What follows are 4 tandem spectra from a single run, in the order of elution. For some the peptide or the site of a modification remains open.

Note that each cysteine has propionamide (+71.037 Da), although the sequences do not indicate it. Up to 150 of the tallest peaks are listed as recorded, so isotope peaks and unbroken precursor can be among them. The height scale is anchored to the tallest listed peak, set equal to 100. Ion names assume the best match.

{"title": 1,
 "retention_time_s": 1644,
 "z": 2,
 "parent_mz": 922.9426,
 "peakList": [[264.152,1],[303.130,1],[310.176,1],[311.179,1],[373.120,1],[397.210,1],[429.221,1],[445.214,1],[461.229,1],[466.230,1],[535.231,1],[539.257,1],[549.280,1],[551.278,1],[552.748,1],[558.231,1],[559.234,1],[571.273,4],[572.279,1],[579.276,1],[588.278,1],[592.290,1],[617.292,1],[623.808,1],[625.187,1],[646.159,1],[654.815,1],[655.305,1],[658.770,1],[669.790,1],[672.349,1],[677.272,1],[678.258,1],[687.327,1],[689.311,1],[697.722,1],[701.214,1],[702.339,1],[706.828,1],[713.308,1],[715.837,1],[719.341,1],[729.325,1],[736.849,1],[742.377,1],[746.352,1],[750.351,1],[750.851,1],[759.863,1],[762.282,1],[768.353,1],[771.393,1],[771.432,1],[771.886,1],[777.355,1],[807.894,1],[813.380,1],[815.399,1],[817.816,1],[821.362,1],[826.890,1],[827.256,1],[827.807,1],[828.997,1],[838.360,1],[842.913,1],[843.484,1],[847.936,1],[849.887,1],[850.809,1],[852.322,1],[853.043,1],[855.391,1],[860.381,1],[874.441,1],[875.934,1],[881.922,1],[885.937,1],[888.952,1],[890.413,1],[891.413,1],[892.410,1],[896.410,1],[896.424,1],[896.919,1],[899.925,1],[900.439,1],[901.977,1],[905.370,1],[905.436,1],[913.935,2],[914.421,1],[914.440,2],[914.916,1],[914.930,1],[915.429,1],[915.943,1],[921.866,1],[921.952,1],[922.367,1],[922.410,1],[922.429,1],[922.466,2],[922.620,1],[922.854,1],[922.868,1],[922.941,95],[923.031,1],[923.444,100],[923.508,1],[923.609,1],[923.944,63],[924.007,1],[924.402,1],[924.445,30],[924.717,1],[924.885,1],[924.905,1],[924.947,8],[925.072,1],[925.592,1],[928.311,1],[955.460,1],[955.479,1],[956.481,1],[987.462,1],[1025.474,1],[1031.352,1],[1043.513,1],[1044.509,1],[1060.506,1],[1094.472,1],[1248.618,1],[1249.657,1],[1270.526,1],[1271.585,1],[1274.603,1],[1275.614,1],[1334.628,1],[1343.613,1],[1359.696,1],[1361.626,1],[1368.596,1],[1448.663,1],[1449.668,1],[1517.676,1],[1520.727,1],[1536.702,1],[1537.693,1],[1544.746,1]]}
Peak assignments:
310.176  y2
397.210  y3
571.273  y5
771.393  y7
955.479  y9
815.399  y15^2+
303.130  b3
746.352  b6
890.413  b8
987.462  b9
588.278  b11^2+
1274.603  b12
1361.626  b13
1448.663  b14
768.353  b15^2+
849.887  b16^2+
466.230  y4-H2O
1025.474  y10-NH3
558.231  b5-H2O
729.325  b6-NH3
579.276  b11-H2O^2+
1343.613  b13-H2O
715.837  b14-H2O^2+
1517.676  b15-H2O
913.935  parent-H2O^2+
914.421  parent-NH3^2+
922.941  parent^2+
559.234  b5-H2O M+1
572.279  y5 M+1
914.440  parent-H2O^2+ M+1
914.930  parent-NH3^2+ M+1
915.429  parent-NH3^2+ M+2
923.444  parent^2+ M+1
923.944  parent^2+ M+2
924.445  parent^2+ M+3
956.481  y9 M+1
1275.614  b12 M+1
Candidate: SQSWSR(+14.02)GSPSTVSSSYK - 85%
Mods: methylation on R6
Intensity explained: 80%
From protein: Neurofilament medium polypeptide (NEFM, P07197)
Residues: 37-53

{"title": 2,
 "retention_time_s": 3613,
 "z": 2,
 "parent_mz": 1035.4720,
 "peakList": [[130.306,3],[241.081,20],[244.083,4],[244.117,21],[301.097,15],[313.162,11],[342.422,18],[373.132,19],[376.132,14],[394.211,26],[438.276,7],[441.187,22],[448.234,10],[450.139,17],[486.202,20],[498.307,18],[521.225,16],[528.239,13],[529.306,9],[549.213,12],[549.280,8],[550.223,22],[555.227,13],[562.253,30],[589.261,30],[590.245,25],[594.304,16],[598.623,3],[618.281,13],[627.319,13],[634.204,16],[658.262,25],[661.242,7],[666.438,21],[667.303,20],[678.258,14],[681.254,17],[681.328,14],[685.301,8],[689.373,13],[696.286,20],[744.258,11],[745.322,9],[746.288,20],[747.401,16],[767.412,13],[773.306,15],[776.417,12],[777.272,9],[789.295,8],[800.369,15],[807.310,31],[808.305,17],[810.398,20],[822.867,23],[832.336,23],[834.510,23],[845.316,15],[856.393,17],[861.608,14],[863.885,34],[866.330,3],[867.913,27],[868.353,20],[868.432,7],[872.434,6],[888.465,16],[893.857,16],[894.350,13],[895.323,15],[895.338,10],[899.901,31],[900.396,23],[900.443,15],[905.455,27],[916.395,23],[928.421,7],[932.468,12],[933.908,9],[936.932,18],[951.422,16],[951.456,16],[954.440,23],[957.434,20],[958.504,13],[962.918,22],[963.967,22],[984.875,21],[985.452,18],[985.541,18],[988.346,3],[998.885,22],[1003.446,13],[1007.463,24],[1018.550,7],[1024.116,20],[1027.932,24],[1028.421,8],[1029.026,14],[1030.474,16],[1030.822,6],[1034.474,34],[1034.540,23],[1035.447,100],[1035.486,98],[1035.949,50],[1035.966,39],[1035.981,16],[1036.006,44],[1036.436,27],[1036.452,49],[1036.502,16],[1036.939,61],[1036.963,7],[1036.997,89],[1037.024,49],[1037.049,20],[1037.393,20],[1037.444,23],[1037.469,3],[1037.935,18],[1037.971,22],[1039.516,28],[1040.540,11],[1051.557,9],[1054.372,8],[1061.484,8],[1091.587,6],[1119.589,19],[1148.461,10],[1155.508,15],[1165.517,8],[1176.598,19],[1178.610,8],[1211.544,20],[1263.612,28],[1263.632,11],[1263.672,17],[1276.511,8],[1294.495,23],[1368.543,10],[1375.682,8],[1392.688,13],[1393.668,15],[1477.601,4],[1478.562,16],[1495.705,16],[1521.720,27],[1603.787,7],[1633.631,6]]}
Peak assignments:
448.234  y4
689.373  y6
776.417  y7
905.455  y8
1018.550  y9
1119.589  y10
1176.598  y11
1263.632  y12
1392.688  y13
1521.720  y14
450.139  b4
549.213  b5
678.258  b6
807.310  b7
1603.787  y15-NH3
867.913  y16-NH3^2+
954.440  y17-H2O^2+
301.097  b3-H2O
789.295  b7-H2O
1276.511  b12-H2O
Candidate: GSCMVEESGTLESQLEATK - 99%
Mods: only the fixed ones
Intensity explained: 11%
From protein: Spectrin alpha chain, non-erythrocytic 1 (SPTAN1, Q13813)
Residues: 2231-2249

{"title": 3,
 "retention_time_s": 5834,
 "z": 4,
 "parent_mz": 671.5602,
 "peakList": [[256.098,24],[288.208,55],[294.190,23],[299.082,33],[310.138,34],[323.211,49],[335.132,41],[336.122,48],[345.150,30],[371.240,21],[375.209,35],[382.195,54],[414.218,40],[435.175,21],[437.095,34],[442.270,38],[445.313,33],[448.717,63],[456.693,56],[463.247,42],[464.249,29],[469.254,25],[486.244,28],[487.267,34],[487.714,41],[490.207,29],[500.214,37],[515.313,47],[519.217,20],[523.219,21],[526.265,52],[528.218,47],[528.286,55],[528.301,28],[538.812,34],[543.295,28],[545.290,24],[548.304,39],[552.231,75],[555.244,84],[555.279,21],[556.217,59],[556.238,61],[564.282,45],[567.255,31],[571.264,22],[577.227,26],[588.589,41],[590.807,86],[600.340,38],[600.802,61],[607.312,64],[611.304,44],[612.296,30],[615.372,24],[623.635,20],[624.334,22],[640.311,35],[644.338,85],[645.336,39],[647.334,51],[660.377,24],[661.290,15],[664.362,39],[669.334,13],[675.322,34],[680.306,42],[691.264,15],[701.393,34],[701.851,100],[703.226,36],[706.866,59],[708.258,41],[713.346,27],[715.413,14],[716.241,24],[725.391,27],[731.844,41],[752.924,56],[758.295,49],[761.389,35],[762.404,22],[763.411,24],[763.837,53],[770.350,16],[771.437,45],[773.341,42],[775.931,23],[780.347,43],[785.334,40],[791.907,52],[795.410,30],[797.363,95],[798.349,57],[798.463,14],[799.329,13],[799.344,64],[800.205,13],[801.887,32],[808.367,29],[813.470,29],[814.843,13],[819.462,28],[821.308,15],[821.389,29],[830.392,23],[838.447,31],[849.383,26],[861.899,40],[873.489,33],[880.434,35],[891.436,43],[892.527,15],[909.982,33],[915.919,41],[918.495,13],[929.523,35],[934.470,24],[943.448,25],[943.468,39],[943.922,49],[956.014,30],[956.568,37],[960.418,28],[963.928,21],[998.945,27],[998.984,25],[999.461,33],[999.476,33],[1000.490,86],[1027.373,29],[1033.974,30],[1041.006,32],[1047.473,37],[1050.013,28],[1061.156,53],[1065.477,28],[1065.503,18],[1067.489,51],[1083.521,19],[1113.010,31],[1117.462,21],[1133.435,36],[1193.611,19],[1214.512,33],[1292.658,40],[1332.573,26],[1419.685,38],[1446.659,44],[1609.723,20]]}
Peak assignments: no assignments
Candidate: no peptide assigned

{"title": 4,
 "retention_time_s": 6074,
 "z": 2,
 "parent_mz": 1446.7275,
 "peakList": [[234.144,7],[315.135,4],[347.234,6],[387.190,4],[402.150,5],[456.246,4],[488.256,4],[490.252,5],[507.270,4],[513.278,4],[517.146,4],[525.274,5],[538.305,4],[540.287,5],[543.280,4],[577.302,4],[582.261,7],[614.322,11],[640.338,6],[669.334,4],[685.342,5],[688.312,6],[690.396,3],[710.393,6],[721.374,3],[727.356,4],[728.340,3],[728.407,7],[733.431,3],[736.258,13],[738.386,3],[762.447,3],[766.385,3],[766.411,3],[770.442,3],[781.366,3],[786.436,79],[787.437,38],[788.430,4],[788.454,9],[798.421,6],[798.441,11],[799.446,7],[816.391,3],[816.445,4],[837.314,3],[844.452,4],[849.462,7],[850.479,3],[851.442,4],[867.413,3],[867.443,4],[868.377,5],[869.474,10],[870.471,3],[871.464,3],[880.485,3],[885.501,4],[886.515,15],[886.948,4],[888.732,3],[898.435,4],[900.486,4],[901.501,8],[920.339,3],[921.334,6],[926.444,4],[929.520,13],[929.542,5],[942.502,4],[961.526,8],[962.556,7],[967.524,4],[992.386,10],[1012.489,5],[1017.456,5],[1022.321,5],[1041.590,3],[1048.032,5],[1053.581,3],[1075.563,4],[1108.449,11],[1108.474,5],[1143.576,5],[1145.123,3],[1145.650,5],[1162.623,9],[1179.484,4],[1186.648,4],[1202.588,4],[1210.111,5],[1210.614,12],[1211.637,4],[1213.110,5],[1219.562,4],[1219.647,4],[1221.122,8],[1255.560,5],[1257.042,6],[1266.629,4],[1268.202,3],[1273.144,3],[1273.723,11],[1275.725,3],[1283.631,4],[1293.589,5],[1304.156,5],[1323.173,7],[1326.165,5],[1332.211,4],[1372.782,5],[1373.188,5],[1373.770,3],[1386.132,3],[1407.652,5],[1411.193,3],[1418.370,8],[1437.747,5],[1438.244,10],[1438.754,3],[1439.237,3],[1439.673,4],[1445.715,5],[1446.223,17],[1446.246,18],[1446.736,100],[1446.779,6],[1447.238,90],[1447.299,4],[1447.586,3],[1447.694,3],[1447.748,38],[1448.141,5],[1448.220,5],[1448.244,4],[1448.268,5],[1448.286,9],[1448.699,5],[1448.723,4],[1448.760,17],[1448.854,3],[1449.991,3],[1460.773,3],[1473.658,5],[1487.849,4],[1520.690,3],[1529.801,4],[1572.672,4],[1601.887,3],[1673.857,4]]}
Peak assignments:
234.144  y2
347.234  y3
733.431  y6
961.526  y8
1075.563  y9
1162.623  y10
1219.647  y11
1012.489  y19^2+
1048.032  y20^2+
1283.631  y25^2+
543.280  b5
614.322  b6
798.441  b8
869.474  b9
1186.648  b12
1529.801  b15
1673.857  b17
1202.588  y11-NH3
525.274  b5-H2O
770.442  a8
1437.747  parent-H2O^2+
1438.244  parent-NH3^2+
1446.736  parent^2+
799.446  b8 M+1
870.471  b9 M+1
1438.754  parent-NH3^2+ M+1
1447.238  parent^2+ M+1
Candidate: NLVSEAIAAGIFN(+0.98)DLGSGSNIDLCVISK - 70%; alternatively NLVSEAIAAGIFNDLGSGSNIDLCVISK as its M+1 isotope - 10%
The 1 Da shift has two readings: isotope or deamidation.

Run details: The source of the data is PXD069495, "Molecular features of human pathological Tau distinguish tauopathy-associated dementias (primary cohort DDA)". Species: Homo sapiens. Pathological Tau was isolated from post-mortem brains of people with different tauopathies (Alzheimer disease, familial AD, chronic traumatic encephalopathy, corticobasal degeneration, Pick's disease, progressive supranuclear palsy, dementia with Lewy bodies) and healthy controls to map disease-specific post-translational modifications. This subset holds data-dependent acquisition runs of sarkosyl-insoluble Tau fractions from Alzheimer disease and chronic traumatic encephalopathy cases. The sample: material: cerebral cortex; clinical group: Alzheimer disease; extract: sarkosyl-insoluble fraction. Proteolytic enzyme: trypsin. The instrument was timsTOF Pro.